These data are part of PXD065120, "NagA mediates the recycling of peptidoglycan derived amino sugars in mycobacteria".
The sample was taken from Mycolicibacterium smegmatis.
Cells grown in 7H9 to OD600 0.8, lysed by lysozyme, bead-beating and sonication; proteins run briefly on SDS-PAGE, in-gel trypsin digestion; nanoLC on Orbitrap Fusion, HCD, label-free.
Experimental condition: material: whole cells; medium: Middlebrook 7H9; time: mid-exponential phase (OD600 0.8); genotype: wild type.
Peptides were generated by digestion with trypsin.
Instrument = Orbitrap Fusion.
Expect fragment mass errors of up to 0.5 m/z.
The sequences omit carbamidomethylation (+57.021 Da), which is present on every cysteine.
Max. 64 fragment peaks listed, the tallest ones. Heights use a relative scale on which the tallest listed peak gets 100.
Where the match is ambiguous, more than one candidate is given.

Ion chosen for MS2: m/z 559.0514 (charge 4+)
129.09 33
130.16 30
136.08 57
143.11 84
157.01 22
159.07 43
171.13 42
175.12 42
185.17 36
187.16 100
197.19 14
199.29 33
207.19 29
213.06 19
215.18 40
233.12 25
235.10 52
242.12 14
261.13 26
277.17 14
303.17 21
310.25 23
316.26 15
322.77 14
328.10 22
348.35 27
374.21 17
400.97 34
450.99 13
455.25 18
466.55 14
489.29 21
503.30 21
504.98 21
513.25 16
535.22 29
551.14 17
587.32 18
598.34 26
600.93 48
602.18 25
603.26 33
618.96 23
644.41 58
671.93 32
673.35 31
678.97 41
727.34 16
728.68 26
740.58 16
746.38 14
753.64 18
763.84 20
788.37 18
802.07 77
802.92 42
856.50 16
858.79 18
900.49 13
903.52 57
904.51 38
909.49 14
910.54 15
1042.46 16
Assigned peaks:
ion	m/z
y1	175.12
y6	644.41
y6++	322.77
y8	900.49
y8++	450.99
y10++	551.14
y12++	671.93
y13++	753.64
y14++	802.07
y14+++	535.22
y15++	858.79
b2	171.13
b3	242.12
b11++	603.26
a2	143.11
Y immonium	136.08
Candidates:
  AVAYLLPYIEAEKKPGDAER, 98%
Mods: none; Error: -1.1 ppm; Share of listed intensity explained: 30%; Backbone bonds with an ion: 11 of 19; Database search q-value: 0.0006; Protein match: Methionine synthase (metH, A0QZX6); Protein positions: 741-760; Precursor neutral mass: 2232.176 Da; Order not fixed by the main ion series: A1-V2, Y4-L5, I9-E10, P15-E19